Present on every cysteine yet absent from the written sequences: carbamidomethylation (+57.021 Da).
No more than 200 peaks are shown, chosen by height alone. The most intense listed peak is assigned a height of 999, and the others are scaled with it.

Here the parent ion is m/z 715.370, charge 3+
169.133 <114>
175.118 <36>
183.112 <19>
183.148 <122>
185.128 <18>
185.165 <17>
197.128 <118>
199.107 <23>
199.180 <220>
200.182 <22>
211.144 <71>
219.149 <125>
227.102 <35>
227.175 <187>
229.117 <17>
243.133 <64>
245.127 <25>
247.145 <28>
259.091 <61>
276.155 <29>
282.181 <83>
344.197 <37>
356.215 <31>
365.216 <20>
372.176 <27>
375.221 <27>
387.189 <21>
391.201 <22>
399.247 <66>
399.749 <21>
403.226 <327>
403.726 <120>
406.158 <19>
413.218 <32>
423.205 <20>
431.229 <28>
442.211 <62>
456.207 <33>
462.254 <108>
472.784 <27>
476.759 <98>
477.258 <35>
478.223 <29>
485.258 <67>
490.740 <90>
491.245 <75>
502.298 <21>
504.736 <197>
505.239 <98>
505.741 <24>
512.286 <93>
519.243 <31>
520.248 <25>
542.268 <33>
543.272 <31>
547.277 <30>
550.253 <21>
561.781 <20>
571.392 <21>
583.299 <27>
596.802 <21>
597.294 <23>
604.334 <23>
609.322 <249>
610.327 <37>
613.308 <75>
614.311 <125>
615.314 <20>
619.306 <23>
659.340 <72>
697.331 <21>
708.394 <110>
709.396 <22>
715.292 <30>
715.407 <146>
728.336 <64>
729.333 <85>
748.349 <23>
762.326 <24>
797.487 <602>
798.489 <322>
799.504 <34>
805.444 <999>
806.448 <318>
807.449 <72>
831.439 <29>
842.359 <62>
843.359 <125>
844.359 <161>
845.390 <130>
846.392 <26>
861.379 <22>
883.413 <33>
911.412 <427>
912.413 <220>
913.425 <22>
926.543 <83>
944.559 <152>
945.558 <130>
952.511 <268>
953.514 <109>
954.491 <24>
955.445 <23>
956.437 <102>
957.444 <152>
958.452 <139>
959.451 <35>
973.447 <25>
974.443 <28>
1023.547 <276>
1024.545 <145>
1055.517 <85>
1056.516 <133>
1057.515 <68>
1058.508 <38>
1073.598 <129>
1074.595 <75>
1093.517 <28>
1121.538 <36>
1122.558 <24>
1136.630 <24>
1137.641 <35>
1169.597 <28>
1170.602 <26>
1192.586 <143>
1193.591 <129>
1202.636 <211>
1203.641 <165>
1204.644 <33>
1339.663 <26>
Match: VFDKEEYPLAFPVFSVEK, secure
PTMs: none
Monoisotopic mass: 2143.0878 Da
Backbone bonds with an ion: 13 of 17
Protein's organism: Nezara viridula
Order not fixed by the main ion series: V1-F2, D3-E5, E17-K18
Peak assignments:
* 805.444 = y7
* 911.412 = b7
* 403.226 = y7++
* 806.448 = y7 M+1
* 1023.547 = y9
* 952.511 = y8
* 609.322 = y5
* 912.413 = b7 M+1
* 504.736 = b8++
* 1024.545 = y9 M+1
* 1192.586 = b10
* 1193.591 = b10 M+1
* 219.149 = a2
* 183.148 = int(PL-CO)
* 403.726 = y7++ M+1
* 197.128 = int(PV)
* 169.133 = int(PV-CO)
* 708.394 = y6
* 953.514 = y8 M+1
* 462.254 = y4
* 505.239 = b8++ M+1
* 476.759 = y8++
* 282.181 = int(PLA)
* 807.449 = y7 M+2
* 659.340 = int(PVFSVE)
* 211.144 = int(PL)
* 259.091 = int(EE)
* 610.327 = y5 M+1
* 344.197 = int(FPV)
* 1121.538 = b9
* 477.258 = y8++ M+1
* 883.413 = a7
* 456.207 = b7++
* 276.155 = y2
* 247.145 = b2
* 431.229 = int(PVFS)
* 375.221 = y3
* 1339.663 = b11
* 245.127 = int(FP)
* 505.741 = b8++ M+2
* 1136.630 = y10
* 748.349 = b6
* 619.306 = b5
* 709.396 = y6 M+1
* 913.425 = b7 M+2
* 550.253 = int(KEEY)
* 387.189 = int(KEE)
* 185.128 = int(LA)
* 229.117 = int(VE)
Another precursor seems to contribute: QVSCPEGTIIVIDDAFYGR, charge 3, m/z 714.02; its peaks: y1 175.118, y4 542.268, y5 613.308, y6 728.336, y7 843.359, y9 1055.517

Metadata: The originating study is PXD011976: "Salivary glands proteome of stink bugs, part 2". organism=Nezara viridula. Experimental condition: material: salivary glands; sex and stage: mature female; extract: soluble protein extract, trypsin digest. Proteins were digested with trypsin. The instrument was Q Exactive Plus.